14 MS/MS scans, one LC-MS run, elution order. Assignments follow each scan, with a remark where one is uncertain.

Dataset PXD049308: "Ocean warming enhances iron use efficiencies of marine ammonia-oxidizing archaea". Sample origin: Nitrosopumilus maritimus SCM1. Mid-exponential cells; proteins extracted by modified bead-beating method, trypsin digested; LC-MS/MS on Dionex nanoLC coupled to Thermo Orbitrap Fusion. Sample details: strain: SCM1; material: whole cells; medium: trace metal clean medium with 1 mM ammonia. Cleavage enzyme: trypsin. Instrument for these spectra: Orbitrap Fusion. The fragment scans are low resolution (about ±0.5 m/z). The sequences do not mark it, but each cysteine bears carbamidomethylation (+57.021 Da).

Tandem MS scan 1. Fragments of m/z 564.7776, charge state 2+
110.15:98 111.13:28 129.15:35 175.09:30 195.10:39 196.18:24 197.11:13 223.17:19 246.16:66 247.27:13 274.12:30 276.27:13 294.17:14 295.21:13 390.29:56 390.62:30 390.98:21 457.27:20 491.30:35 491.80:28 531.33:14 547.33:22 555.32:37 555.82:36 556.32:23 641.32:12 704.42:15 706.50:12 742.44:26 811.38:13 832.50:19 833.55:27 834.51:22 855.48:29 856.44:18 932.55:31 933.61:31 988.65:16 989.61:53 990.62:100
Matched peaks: 641.32 = y6, 742.44 = y7 +T, 855.48 = y8 +I, 274.12 = b2 +CI, 811.38 = b7, 491.80 = b9++ +GN, 129.15 = y1-H2O, 246.16 = a2, 555.32 = prec-H2O++, 110.15 = imm H, 856.44 = y8 isotope
Top hit: CIITHADGNK
Chance of being right: 0.99
Monoisotopic mass: 1127.5393 Da
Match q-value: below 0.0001
Order taken from the database: C1-I2, H5-D7, G8-N9

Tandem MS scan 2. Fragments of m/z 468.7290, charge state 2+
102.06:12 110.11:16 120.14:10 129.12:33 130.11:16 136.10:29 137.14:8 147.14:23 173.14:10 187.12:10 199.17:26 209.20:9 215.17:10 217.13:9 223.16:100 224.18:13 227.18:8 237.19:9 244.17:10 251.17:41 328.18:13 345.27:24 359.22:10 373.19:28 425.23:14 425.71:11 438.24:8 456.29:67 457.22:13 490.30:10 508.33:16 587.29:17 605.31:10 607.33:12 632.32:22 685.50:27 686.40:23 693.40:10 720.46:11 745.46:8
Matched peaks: 147.14 = y1 +K, 359.22 = y3 +PD, 456.29 = y4 +P, 587.29 = y5 +M, 686.40 = y6 +V, 425.23 = y7++ +Y, 251.17 = b2 +SY, 129.12 = y1-H2O, 244.17 = y2-H2O, 438.24 = y4-H2O, 223.16 = a2, 136.10 = imm Y, 457.22 = y4 isotope
Top hit: SYVMPPDK
Chance of being right: 0.99
Monoisotopic mass: 935.4423 Da
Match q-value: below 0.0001
Order taken from the database: P6-D7

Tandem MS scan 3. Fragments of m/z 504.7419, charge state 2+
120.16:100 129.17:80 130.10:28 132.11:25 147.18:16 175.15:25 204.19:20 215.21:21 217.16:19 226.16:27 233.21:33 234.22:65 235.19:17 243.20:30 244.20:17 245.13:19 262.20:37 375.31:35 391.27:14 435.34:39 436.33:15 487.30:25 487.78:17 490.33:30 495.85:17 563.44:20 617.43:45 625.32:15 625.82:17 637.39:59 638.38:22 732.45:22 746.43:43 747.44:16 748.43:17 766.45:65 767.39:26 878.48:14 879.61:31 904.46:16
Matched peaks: 175.15 = y1 +R, 262.20 = y2 +S, 375.31 = y3 +I, 490.33 = y4 +D, 637.39 = y5 +F, 766.45 = y6 +E, 243.20 = b2 +NQ, 748.43 = y6-H2O, 226.16 = b2-NH3, 215.21 = a2, 495.85 = prec-H2O++, 120.16 = imm F, 638.38 = y5 isotope, 767.39 = y6 isotope
Top hit: NQEFDISR
Chance of being right: 0.99
Monoisotopic mass: 1007.4672 Da
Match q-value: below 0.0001
Order taken from the database: N1-Q2

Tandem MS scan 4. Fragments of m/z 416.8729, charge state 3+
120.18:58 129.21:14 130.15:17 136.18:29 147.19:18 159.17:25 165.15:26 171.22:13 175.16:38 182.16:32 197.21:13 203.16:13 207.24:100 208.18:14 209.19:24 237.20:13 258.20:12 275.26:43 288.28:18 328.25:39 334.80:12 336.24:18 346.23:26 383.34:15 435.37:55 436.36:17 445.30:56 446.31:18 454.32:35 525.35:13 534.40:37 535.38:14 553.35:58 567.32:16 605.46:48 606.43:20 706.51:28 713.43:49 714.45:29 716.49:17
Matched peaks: 147.19 = y1 +K, 383.34 = y3 +HV, 713.43 = y6 +GSW, 130.15 = y1-NH3, 288.28 = b6-H2O++, 207.24 = a2, 120.18 = imm F, 159.17 = imm W, 714.45 = y6 isotope
Top hit: SFDSVGSWHVK
Chance of being right: 0.90
Monoisotopic mass: 1247.5935 Da
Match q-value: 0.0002
Order taken from the database: S1-V5, G6-W8, H9-V10

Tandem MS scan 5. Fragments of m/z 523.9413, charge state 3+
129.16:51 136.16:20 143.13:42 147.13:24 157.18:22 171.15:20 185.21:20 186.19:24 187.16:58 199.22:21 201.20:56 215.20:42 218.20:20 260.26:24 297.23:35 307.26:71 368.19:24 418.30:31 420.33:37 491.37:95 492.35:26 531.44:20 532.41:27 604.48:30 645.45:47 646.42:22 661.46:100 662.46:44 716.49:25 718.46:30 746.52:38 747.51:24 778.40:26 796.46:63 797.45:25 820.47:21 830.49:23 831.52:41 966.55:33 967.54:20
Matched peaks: 147.13 = y1 +K, 307.26 = y2 +C, 420.33 = y3 +I, 491.37 = y4 +A, 604.48 = y5 +L, 661.46 = y6 +G, 831.52 = y8 +GL, 796.46 = b8, 966.55 = b10 +LG, 129.16 = y1-H2O, 778.40 = b8-H2O, 531.44 = b11-H2O++, 201.20 = a2, 492.35 = y4 isotope, 662.46 = y6 isotope, 797.45 = b8 isotope, 967.54 = b10 isotope
Top hit: DISHQGTGLGLAICK
Chance of being right: 0.99
Monoisotopic mass: 1568.7981 Da
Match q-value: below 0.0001
Order taken from the database: D1-T7

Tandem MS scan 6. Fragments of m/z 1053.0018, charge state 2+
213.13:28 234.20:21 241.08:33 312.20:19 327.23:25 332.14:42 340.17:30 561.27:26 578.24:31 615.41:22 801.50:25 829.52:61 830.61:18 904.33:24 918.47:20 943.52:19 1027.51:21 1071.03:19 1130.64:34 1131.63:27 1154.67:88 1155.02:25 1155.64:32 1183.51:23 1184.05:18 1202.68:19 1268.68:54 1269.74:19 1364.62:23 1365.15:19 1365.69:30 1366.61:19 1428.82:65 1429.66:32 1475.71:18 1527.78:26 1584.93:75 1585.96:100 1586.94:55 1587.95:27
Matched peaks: 234.20 = y2 +SK, 829.52 = y8, 943.52 = y9 +N, 1154.67 = y11 +PN, 1268.68 = y12 +N, 1428.82 = y13 +C, 1527.78 = y14 +V, 332.14 = b3 +NGC, 578.24 = b5 +VF, 561.27 = b5-NH3, 830.61 = y8 isotope, 1269.74 = y12 isotope, 1429.66 = y13 isotope
Top hit: NGCVFVCNPNNPTGNIISK
Chance of being right: 0.90
Monoisotopic mass: 2103.9830 Da
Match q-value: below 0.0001
Order taken from the database: N1-C3, V4-F5, P9-N10, P12-I17, S18-K19

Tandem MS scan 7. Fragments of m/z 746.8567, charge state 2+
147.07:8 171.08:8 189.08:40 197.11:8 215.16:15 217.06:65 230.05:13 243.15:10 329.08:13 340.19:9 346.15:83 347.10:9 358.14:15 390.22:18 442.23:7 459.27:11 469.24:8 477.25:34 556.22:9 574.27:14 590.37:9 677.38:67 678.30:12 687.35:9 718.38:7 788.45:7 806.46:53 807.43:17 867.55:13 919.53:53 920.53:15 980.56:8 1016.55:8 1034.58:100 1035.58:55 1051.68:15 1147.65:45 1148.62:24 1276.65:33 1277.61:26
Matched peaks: 147.07 = y1 +K, 390.22 = y4 +GGE, 477.25 = y5 +S, 590.37 = y6 +L, 677.38 = y7 +S, 806.46 = y8 +E, 919.53 = y9 +L, 1034.58 = y10 +D, 1147.65 = y11 +L, 1276.65 = y12 +E, 217.06 = b2 +SE, 346.15 = b3 +E, 459.27 = b4 +L, 574.27 = b5 +D, 687.35 = b6 +L, 1016.55 = b9 +ESL, 329.08 = b3-NH3, 442.23 = b4-NH3, 556.22 = b5-H2O, 189.08 = a2, 678.30 = y7 isotope, 807.43 = y8 isotope, 920.53 = y9 isotope, 1035.58 = y10 isotope, 1148.62 = y11 isotope, 1277.61 = y12 isotope
Top hit: SEELDLESLSGGEK
Chance of being right: 0.99
Monoisotopic mass: 1491.6940 Da
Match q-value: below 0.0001
Order taken from the database: S1-E2, G11-E13

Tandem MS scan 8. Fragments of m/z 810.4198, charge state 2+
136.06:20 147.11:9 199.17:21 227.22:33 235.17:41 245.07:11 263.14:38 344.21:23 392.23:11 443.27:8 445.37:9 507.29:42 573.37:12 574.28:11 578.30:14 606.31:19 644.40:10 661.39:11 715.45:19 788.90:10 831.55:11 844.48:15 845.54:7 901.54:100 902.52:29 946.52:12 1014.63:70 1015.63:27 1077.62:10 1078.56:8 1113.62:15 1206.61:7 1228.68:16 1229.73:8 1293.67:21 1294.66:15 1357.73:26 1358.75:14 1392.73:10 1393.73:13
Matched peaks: 147.11 = y1 +K, 445.37 = y4 +NAI, 573.37 = y5 +Q, 644.40 = y6 +A, 715.45 = y7 +A, 844.48 = y8 +E, 901.54 = y9 +G, 1014.63 = y10 +I, 1113.62 = y11 +V, 1228.68 = y12 +D, 1357.73 = y13 +E, 263.14 = b2 +YV, 392.23 = b3 +E, 507.29 = b4 +D, 606.31 = b5 +V, 245.07 = b2-H2O, 235.17 = a2, 578.30 = a5, 845.54 = y8 isotope, 902.52 = y9 isotope, 1015.63 = y10 isotope, 1229.73 = y12 isotope, 1358.75 = y13 isotope
Top hit: YVEDVIGEAAQNAIK
Chance of being right: 0.99
Monoisotopic mass: 1618.8203 Da
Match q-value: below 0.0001
Order taken from the database: Y1-V2, N12-I14

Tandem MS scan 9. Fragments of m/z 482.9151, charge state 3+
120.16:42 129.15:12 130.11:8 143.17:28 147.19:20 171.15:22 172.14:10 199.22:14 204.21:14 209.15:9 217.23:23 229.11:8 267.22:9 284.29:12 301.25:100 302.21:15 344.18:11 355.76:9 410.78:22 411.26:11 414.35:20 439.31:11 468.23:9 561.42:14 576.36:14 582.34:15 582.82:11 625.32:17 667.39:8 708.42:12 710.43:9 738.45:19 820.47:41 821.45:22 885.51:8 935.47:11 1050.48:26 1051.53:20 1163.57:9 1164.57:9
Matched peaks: 147.19 = y1 +K, 439.31 = y3 +YE, 576.36 = y4 +H, 820.47 = y6 +PF, 410.78 = y6++, 935.47 = y7 +D, 468.23 = y7++, 1050.48 = y8 +D, 1163.57 = y9 +L, 582.34 = y9++, 667.39 = y11++ +GL, 171.15 = b2 +LG, 284.29 = b3 +L, 199.22 = b4++ +L, 129.15 = y1-H2O, 143.17 = a2, 120.16 = imm F, 821.45 = y6 isotope, 1051.53 = y8 isotope
Top hit: LGLLDDPFHYEK
Chance of being right: 0.99
Monoisotopic mass: 1445.7191 Da
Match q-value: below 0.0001
Order taken from the database: P7-F8, Y10-E11

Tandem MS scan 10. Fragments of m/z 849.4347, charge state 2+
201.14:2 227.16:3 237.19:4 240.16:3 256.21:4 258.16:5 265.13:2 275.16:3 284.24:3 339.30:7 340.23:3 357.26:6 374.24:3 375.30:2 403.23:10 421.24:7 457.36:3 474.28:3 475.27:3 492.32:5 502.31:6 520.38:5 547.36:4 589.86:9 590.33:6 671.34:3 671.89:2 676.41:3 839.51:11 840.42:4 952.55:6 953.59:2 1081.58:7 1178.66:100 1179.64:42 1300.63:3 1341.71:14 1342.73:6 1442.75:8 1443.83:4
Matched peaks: 547.36 = y4, 676.41 = y5 +E, 839.51 = y6 +Y, 952.55 = y7 +I, 1081.58 = y8 +E, 1178.66 = y9 +P, 589.86 = y9++, 1341.71 = y10 +Y, 671.34 = y10++, 1442.75 = y11 +T, 256.21 = b3 +VGV, 357.26 = b4 +T, 520.38 = b5 +Y, 339.30 = b4-H2O, 502.31 = b5-H2O, 492.32 = a5, 840.42 = y6 isotope, 953.59 = y7 isotope, 1179.64 = y9 isotope, 1342.73 = y10 isotope, 1443.83 = y11 isotope
Top hit: VGVTYPEIYEMQIR
Chance of being right: 0.99
Monoisotopic mass: 1696.8494 Da
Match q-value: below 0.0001
Order taken from the database: V1-V3, M11-R14

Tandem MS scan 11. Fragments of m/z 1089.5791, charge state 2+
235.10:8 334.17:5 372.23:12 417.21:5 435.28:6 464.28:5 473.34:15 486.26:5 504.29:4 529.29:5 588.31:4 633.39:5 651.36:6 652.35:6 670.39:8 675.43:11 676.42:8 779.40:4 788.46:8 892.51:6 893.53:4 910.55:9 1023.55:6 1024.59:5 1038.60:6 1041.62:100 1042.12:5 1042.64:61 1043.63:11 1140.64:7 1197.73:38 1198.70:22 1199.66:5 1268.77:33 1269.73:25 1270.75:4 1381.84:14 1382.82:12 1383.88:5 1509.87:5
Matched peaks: 372.23 = y3 +PQK, 473.34 = y4 +T, 588.31 = y5 +D, 675.43 = y6 +S, 788.46 = y7 +I, 1041.62 = y10 +PGV, 1140.64 = y11 +V, 1197.73 = y12 +G, 1268.77 = y13 +A, 1381.84 = y14 +L, 1509.87 = y15 +Q, 235.10 = b2 +SF, 334.17 = b3 +V, 435.28 = b4 +T, 910.55 = b8, 1038.60 = b10 +AG, 1023.55 = y10-H2O, 417.21 = b4-H2O, 504.29 = b5-H2O, 651.36 = b6-H2O, 652.35 = b6-NH3, 779.40 = b7-H2O, 892.51 = b8-H2O, 1198.70 = y12 isotope, 1269.73 = y13 isotope, 1382.82 = y14 isotope
Top hit: SFVTSFQLAGVPGVISDTPQK
Chance of being right: 0.99
Monoisotopic mass: 2177.1368 Da
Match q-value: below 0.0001
Order taken from the database: S1-F2, S5-F6, P12-V14, P19-K21

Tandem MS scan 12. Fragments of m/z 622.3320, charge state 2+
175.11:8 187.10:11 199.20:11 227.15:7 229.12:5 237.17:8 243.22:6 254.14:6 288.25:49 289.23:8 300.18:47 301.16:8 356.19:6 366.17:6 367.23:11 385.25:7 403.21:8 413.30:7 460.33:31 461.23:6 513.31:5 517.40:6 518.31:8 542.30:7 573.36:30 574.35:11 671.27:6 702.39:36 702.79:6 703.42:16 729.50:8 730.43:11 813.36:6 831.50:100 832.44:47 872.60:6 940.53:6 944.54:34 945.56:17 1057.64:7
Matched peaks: 175.11 = y1 +R, 288.25 = y2 +L, 403.21 = y3 +D, 460.33 = y4 +G, 573.36 = y5 +L, 702.39 = y6 +E, 831.50 = y7 +E, 944.54 = y8 +L, 1057.64 = y9 +L, 187.10 = b2 +AD, 300.18 = b3 +L, 413.30 = b4 +L, 542.30 = b5 +E, 671.27 = b6 +E, 813.36 = y7-H2O, 461.23 = y4 isotope, 574.35 = y5 isotope, 832.44 = y7 isotope, 945.56 = y8 isotope
Top hit: ADLLEELGDLR
Chance of being right: 0.99
Monoisotopic mass: 1242.6456 Da
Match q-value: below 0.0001
Order taken from the database: A1-D2

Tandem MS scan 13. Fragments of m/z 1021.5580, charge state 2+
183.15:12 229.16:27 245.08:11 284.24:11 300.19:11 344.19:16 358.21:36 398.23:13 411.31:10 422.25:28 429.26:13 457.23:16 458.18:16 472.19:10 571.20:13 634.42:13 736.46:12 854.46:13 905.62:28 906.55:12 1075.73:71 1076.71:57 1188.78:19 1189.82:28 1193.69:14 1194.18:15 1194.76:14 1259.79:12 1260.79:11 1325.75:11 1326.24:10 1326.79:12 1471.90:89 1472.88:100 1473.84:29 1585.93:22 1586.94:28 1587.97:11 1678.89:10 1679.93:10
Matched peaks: 422.25 = y4, 634.42 = y6 +LV, 905.62 = y9 +SAL, 1075.73 = y11 +GL, 1188.78 = y12 +I, 1259.79 = y13 +A, 1471.90 = y15 +PD, 736.46 = y15++, 1585.93 = y16 +N, 229.16 = b2 +ID, 358.21 = b3 +E, 457.23 = b4 +V, 571.20 = b5 +N, 854.46 = b8 +PDA, 429.26 = a4, 906.55 = y9 isotope, 1076.71 = y11 isotope, 1260.79 = y13 isotope, 1472.88 = y15 isotope
Top hit: IDEVNPDAIGLSALLVSTSK
Chance of being right: 0.99
Monoisotopic mass: 2041.0943 Da
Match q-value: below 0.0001
Order taken from the database: I1-D2, P6-D7, G10-L11, S12-L14, L15-V16, S17-K20

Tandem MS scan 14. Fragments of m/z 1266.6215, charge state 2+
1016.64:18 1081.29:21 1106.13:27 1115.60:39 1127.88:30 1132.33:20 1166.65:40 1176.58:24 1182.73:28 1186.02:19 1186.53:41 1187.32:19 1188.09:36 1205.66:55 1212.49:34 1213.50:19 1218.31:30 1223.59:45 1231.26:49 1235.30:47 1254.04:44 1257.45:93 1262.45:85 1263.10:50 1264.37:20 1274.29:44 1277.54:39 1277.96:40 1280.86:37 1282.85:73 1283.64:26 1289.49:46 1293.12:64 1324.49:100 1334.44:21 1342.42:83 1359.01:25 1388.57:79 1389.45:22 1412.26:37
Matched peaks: 1257.45 = prec-H2O++
Top hit: IAELEEENQMLLETIEELEEK
Chance of being right: 0.60